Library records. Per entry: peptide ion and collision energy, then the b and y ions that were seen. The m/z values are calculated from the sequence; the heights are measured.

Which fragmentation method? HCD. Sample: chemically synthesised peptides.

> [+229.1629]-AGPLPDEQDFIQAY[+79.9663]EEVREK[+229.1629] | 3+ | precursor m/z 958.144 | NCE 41
568.366 <1.00> [b4], 358.229 <0.52> [b2], 301.207 <0.43> [b1], 376.276 <0.33> [y1],
120.081 <0.30> [imm F], 780.445 <0.30> [b6], 1152.573 <0.26> [b9], 455.282 <0.15> [b3],
505.318 <0.15> [y2], 380.748 <0.13> [y4^2], 760.488 <0.12> [y4], 909.488 <0.11> [b7],
661.419 <0.06> [y3], 889.530 <0.06> [y5], 1299.642 <0.06> [b10], 445.269 <0.05> [y5^2],
1332.640 <0.05> [y8], 787.395 <0.04> [y10^2], 1018.573 <0.04> [y6], 1261.603 <0.04> [y7],
331.213 <0.03> [y3^2], 860.929 <0.03> [y11^2], 1037.547 <0.03> [b8], 509.790 <0.02> [y6^2],
666.824 <0.02> [y8^2], 1412.726 <0.02> [b11]

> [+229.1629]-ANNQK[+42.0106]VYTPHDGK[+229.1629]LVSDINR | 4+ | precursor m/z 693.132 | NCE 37
790.441 <1.00> [y12^2], 414.232 <0.72> [b5^2], 615.872 <0.51> [y9^2], 657.352 <0.42> [b4],
673.385 <0.39> [y10^2], 827.457 <0.39> [b5], 402.246 <0.33> [y3], 741.915 <0.26> [y11^2],
922.497 <0.25> [y14^2], 926.526 <0.24> [b6], 175.119 <0.19> [y1], 494.946 <0.18> [y11^3],
840.965 <0.15> [y13^2], 415.250 <0.14> [b2], 527.297 <0.13> [y12^3], 529.293 <0.12> [b3],
972.031 <0.11> [y15^2], 604.305 <0.09> [y5], 703.373 <0.08> [y6], 816.457 <0.08> [y7],
301.207 <0.07> [b1], 1089.589 <0.06> [b7], 1230.737 <0.06> [y9], 463.766 <0.05> [b6^2],
517.273 <0.04> [y4], 977.531 <0.04> [b13^2], 1190.637 <0.04> [b8], 712.878 <0.03> [b10^2],
1345.764 <0.03> [y10]

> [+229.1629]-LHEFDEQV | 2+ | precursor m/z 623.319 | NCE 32
436.229 <1.00> [b5^2], 500.750 <0.59> [b6^2], 609.356 <0.35> [b3], 871.451 <0.31> [b5],
1000.494 <0.28> [b6], 564.780 <0.26> [b7^2], 480.313 <0.25> [b2], 756.424 <0.18> [b4],
378.716 <0.13> [b4^2], 343.254 <0.12> [b1], 246.145 <0.08> [y2], 118.086 <0.03> [y1],
1128.552 <0.02> [b7]

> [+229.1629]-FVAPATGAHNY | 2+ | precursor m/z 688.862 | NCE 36
547.344 <1.00> [b3], 944.540 <0.57> [b8], 476.307 <0.47> [b2], 873.503 <0.36> [b7],
377.239 <0.32> [b1], 433.183 <0.21> [y3], 715.434 <0.18> [b5], 541.303 <0.14> [b9^2],
598.325 <0.10> [b10^2], 816.482 <0.10> [b6], 296.124 <0.07> [y2], 830.379 <0.04> [y8],
644.397 <0.03> [b4], 182.081 <0.02> [y1], 367.167 <0.02> [y7^2], 504.220 <0.02> [y4],
561.242 <0.02> [y5], 662.289 <0.02> [y6], 901.416 <0.01> [y9]

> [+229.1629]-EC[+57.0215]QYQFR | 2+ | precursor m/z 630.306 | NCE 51
519.243 <1.00> [b2], 359.213 <0.98> [b1], 175.119 <0.89> [y1], 647.302 <0.62> [b3],
322.187 <0.18> [y2], 613.309 <0.08> [y4], 450.246 <0.07> [y3], 810.365 <0.07> [b4],
901.398 <0.05> [y6], 741.368 <0.03> [y5], 938.424 <0.01> [b5], 1085.492 <0.01> [b6]

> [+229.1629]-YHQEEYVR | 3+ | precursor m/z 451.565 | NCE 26
530.292 <1.00> [b2], 695.336 <0.78> [y5], 566.293 <0.55> [y4], 329.679 <0.44> [b3^2],
437.251 <0.34> [y3], 394.200 <0.31> [b4^2], 823.394 <0.28> [y6], 393.234 <0.24> [b1],
265.650 <0.23> [b2^2], 458.722 <0.22> [b5^2], 175.119 <0.19> [y1], 540.253 <0.10> [b6^2],
412.201 <0.09> [y6^2], 274.187 <0.06> [y2], 480.730 <0.05> [y7^2], 658.351 <0.03> [b3]

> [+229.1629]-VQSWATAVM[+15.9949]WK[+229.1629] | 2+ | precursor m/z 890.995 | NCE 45
329.239 <1.00> [b1], 457.297 <0.90> [b2], 544.329 <0.74> [b3], 376.276 <0.55> [y1],
801.446 <0.47> [b5], 730.409 <0.41> [b4], 902.493 <0.38> [b6], 562.355 <0.36> [y2],
973.530 <0.24> [b7], 1072.599 <0.08> [b8], 709.390 <0.01> [y3]

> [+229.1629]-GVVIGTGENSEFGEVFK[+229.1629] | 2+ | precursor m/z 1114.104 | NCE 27
598.413 <1.00> [b4], 485.328 <0.85> [b3], 376.276 <0.50> [y1], 386.260 <0.49> [b2],
523.344 <0.49> [y2], 622.413 <0.31> [y3], 1629.796 <0.30> [y13], 655.434 <0.26> [b5],
756.482 <0.25> [b6], 808.477 <0.24> [y5], 955.545 <0.23> [y6], 1272.663 <0.20> [b11],
942.546 <0.18> [b8], 1285.663 <0.16> [y9], 1471.727 <0.14> [y11], 813.503 <0.11> [b7],
1056.589 <0.11> [b9], 287.192 <0.10> [b1], 1171.620 <0.10> [y8], 1572.774 <0.10> [y12],
1605.796 <0.09> [b14], 1084.588 <0.07> [y7], 1143.621 <0.07> [b10], 1419.732 <0.07> [b12],
1704.864 <0.06> [b15], 751.455 <0.04> [y4], 871.944 <0.03> [y14^2], 1476.753 <0.03> [b13]

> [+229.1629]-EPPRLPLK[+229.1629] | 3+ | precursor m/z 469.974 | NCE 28
525.355 <1.00> [y7^2], 355.213 <0.47> [b4^2], 359.213 <0.37> [b1], 586.413 <0.32> [y3],
293.710 <0.24> [y3^2], 411.755 <0.14> [b5^2], 376.276 <0.12> [y1], 699.497 <0.12> [y4],
456.266 <0.06> [b2], 516.824 <0.06> [b7^2], 489.360 <0.05> [y2], 350.252 <0.04> [y4^2],
476.829 <0.02> [y6^2]

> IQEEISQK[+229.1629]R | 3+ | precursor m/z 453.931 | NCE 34
559.822 <1.00> [y7^2], 623.851 <0.54> [y8^2], 495.301 <0.18> [y6^2], 430.779 <0.11> [y5^2],
374.237 <0.09> [y4^2], 175.119 <0.07> [y1], 242.150 <0.06> [b2], 330.721 <0.01> [y3^2]

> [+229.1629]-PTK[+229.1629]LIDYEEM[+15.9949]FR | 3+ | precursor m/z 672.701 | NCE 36
563.865 <1.00> [b6^2], 709.918 <0.38> [b8^2], 774.440 <0.37> [b9^2], 449.810 <0.30> [b4^2],
175.119 <0.27> [y1], 506.352 <0.25> [b5^2], 393.268 <0.22> [b3^2], 645.397 <0.21> [b7^2],
322.187 <0.10> [y2], 890.371 <0.06> [y6], 469.223 <0.05> [y3], 428.271 <0.04> [b2],
598.265 <0.04> [y4], 847.957 <0.04> [b10^2], 921.492 <0.03> [b11^2], 1005.398 <0.03> [y7],
1118.482 <0.01> [y8]

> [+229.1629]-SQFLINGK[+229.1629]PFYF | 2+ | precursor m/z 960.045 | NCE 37
705.413 <1.00> [b4], 592.329 <0.87> [b3], 673.913 <0.67> [b8^2], 818.497 <0.60> [b5],
445.261 <0.55> [b2], 1101.593 <0.35> [y7], 932.540 <0.34> [b6], 989.562 <0.33> [b7],
317.202 <0.31> [b1], 987.550 <0.31> [y6], 795.974 <0.29> [b10^2], 1214.677 <0.17> [y8],
877.506 <0.16> [b11^2], 930.529 <0.15> [y5], 573.271 <0.14> [y4], 722.440 <0.11> [b9^2],
1327.761 <0.10> [y9], 329.150 <0.09> [y2], 1346.820 <0.09> [b8]